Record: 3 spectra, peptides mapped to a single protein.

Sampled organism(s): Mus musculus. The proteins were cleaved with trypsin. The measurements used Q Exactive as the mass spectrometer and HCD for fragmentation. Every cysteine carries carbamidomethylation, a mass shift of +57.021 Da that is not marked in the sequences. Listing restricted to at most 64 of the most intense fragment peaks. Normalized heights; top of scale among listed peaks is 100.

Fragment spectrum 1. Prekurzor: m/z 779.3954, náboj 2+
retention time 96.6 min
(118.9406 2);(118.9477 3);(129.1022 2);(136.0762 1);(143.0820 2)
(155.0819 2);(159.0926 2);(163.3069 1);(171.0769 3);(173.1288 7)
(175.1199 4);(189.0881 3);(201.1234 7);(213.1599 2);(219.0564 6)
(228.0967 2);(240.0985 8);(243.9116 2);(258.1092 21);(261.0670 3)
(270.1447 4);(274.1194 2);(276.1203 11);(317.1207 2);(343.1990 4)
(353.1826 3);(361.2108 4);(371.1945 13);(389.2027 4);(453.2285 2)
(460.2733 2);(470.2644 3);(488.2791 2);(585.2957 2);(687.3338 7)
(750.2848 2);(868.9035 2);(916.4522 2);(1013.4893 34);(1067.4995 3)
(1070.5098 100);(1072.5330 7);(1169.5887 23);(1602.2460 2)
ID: TSSLVGPTQSFFMR
Assignment confidence: very high
Could also be: none found
Annotation: 175.1199 y1 +R; 453.2285 y3 +FM; 687.3338 y5 +SF; 916.4522 y7 +TQ; 1013.4893 y8 +P; 1070.5098 y9 +G; 1169.5887 y10 +V; 585.2957 y10^2; 189.0881 b2 +TS; 276.1203 b3 +S; 389.2027 b4 +L; 488.2791 b5 +V; 171.0769 b2-H2O; 258.1092 b3-H2O; 371.1945 b4-H2O; 470.2644 b5-H2O; 361.2108 a4; 155.0819 internal-GP; 173.1288 internal-SL-CO; 201.1234 internal-SL; 213.1599 internal-LV

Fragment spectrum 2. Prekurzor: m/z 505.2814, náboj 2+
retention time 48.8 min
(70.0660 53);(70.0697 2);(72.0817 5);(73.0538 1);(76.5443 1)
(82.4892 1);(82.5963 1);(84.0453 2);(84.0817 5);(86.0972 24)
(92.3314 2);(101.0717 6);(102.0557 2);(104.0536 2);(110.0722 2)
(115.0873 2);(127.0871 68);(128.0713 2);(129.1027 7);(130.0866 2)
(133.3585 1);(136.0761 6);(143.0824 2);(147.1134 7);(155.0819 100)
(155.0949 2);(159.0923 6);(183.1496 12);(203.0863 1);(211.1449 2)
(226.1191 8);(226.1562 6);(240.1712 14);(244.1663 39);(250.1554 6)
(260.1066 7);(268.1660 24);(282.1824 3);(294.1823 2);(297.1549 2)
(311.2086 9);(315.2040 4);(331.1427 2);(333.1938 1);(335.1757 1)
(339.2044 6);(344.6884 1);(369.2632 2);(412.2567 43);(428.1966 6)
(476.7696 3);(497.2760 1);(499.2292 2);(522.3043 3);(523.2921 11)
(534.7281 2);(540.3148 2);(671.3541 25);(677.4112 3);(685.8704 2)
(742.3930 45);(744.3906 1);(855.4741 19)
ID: GPLAMQPAPK
Assignment confidence: very high
Could also be: none found
Annotation: 147.1134 y1 +K; 244.1663 y2 +P; 315.2040 y3 +A; 412.2567 y4 +P; 540.3148 y5 +Q; 671.3541 y6 +M; 742.3930 y7 +A; 855.4741 y8 +L; 476.7696 y9^2 +P; 155.0819 b2 +GP; 268.1660 b3 +L; 339.2044 b4 +A; 129.1027 y1-H2O; 130.0866 y1-NH3; 226.1562 y2-H2O; 523.2921 y5-NH3; 250.1554 b3-H2O; 127.0871 a2; 240.1712 a3; 311.2086 a4; 183.1496 internal-PL-CO; 203.0863 internal-AM; 211.1449 internal-PL; 226.1191 internal-QP; 260.1066 internal-MQ; 282.1824 internal-PLA; 297.1549 internal-QPA; 331.1427 internal-AMQ; 428.1966 internal-AMQP; 70.0660 P immonium; 84.0453 Q-NH3 immonium; 84.0817 K-NH3 immonium; 86.0972 L/I immonium; 101.0717 Q immonium; 104.0536 M immonium

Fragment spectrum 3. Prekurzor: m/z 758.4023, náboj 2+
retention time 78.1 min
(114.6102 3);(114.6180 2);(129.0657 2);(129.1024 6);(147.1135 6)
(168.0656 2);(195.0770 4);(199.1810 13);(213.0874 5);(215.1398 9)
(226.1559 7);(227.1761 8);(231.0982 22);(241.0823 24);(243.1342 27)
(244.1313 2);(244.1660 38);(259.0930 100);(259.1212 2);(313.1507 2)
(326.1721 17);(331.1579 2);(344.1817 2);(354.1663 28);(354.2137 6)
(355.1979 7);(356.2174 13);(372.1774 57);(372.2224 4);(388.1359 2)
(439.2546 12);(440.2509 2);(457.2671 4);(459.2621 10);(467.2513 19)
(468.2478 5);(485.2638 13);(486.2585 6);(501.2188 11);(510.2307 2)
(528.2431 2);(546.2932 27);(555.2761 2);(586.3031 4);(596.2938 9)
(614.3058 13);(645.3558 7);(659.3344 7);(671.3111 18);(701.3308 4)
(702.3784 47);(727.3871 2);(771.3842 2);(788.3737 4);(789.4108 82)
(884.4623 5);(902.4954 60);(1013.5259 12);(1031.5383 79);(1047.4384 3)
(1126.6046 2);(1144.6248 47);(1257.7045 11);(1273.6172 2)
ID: EEIIELSGVSSQPK
Assignment confidence: very high
Could also be: none found
Annotation: 147.1135 y1 +K; 244.1660 y2 +P; 372.2224 y3 +Q; 459.2621 y4 +S; 546.2932 y5 +S; 645.3558 y6 +V; 702.3784 y7 +G; 789.4108 y8 +S; 902.4954 y9 +L; 1031.5383 y10 +E; 1144.6248 y11 +I; 1257.7045 y12 +I; 259.0930 b2 +EE; 372.1774 b3 +I; 485.2638 b4 +I; 614.3058 b5 +E; 727.3871 b6 +L; 129.1024 y1-H2O; 226.1559 y2-H2O; 354.2137 y3-H2O; 355.1979 y3-NH3; 1013.5259 y10-H2O; 1126.6046 y11-H2O; 241.0823 b2-H2O; 354.1663 b3-H2O; 467.2513 b4-H2O; 596.2938 b5-H2O; 231.0982 a2; 344.1817 a3; 457.2671 a4; 199.1810 internal-II-CO; 215.1398 internal-EI-CO; 227.1761 internal-II; 243.1342 internal-EI; 244.1313 internal-SGV; 313.1507 internal-SQP; 356.2174 internal-EII

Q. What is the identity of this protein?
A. B-lymphocyte antigen CD20 (Ms4a1, P19437).

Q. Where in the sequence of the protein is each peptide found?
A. GPLAMQPAPK (12-21), TSSLVGPTQSFFMR (27-40), EEIIELSGVSSQPK (238-251).

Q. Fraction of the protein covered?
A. A total of 38 of 291 residues (13%).